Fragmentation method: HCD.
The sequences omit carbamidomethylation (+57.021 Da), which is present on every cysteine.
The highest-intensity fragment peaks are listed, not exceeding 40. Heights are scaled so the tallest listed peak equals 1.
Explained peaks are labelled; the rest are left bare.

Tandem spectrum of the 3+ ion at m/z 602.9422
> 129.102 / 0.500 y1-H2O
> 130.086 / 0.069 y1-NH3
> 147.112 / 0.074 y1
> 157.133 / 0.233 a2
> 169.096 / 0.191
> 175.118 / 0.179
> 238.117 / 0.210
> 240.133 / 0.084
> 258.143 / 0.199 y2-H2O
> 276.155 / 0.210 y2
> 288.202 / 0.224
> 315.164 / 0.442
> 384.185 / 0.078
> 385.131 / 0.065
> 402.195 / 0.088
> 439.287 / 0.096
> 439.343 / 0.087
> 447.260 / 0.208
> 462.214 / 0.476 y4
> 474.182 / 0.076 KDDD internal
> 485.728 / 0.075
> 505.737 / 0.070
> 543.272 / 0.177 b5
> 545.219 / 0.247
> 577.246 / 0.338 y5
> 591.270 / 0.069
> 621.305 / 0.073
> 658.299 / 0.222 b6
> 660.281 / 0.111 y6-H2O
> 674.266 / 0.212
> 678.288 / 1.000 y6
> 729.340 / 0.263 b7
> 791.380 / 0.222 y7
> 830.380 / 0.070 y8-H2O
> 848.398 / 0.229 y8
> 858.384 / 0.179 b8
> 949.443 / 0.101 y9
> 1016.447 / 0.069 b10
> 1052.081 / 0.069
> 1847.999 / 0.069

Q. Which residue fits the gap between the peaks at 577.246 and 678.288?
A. Gap of 101.042 observed, consistent with residue mass 101.048 for threonine (T).

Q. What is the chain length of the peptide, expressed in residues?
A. Length: 17 residues.

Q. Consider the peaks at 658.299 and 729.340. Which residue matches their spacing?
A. Gap of 71.041 observed, consistent with residue mass 71.037 for alanine (A).

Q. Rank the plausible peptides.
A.
#1 ALKDDDAETGLTDGEEK	0.99

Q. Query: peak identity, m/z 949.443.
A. m/z 949.443 corresponds to y9, i.e. the last 9 residues (TGLTDGEEK), charge 1+.

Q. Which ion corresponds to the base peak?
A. m/z 678.288, ion y6, the last 6 residues (TDGEEK), charge 1+.

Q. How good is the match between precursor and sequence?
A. The theoretical m/z is 602.9462, which gives an error of -6.6 ppm.